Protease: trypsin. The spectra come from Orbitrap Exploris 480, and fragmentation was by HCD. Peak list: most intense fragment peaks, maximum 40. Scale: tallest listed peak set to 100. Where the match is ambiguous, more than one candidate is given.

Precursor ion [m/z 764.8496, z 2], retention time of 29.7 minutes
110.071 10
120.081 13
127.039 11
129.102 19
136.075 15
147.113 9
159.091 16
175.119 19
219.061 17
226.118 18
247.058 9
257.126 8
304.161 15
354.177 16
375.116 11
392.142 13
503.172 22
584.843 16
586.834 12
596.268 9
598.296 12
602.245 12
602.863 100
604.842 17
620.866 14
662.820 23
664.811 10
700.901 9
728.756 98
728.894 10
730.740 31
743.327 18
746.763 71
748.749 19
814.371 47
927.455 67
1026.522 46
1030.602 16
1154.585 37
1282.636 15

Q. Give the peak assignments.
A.
mz,ion
175.119,y1
304.161,y2
596.268,y4
743.327,y5
814.371,y6
927.455,y7
1026.522,y8
1154.585,y9
1282.636,y10
247.058,b2
375.116,b3
503.172,b4
602.245,b5
219.061,a2
354.177,internal PQQ
120.081,Imm-F
136.075,Imm-Y

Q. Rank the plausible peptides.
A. C[Methylthio]PQQVIAFYEER
Confidence: 99%
Lower-ranked matches: nothing close

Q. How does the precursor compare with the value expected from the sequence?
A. The deviation from the calculated m/z of 764.8498 is -0.2 ppm.